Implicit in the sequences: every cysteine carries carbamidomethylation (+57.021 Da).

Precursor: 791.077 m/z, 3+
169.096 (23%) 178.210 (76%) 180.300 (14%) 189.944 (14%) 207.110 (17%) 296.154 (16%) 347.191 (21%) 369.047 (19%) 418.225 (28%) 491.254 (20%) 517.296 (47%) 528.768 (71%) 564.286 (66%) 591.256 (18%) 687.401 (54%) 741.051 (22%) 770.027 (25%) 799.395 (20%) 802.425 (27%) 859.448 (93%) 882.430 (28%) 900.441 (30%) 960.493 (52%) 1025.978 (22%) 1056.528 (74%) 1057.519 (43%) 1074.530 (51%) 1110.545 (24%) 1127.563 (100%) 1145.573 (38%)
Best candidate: APITTEWTVGAVANTGDGIVAAEK (98%)
PTMs: none | Chemical formula: C104H167N27O36 | Calculated mass: 2370.2067 Da | Explained intensity: 75% | Measured neutral mass: 2370.209 Da | Order not shown by the fragments: A1-P2, I3-W7, V9-G10, G18-I19, A22-K24
Peak assignments: 169.096 b2; 347.191 y3; 418.225 y4; 517.296 y5; 528.768 y11-H2O^2; 564.286 y12-H2O^2; 687.401 y7; 799.395 b7; 802.425 y8; 859.448 y9; 882.430 b8-H2O; 900.441 b8; 960.493 y10; 1056.528 b10; 1057.519 y11-NH3; 1074.530 y11; 1127.563 b11; 1145.573 y12

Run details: Species sampled: Mycolicibacterium smegmatis. The sample: material: cells; genotype: CarD-FLAG; treatment: anhydrotetracycline induction; dose: 1 ng/mL anhydrotetracycline; time: stationary phase (24 h); medium: Middlebrook 7H9 with 0.2% glycerol and 0.05% Tween 80; extract: anti-FLAG immunoprecipitation eluate. Digest: trypsin. MS/MS on Orbitrap Fusion Lumos, fragmentation by HCD.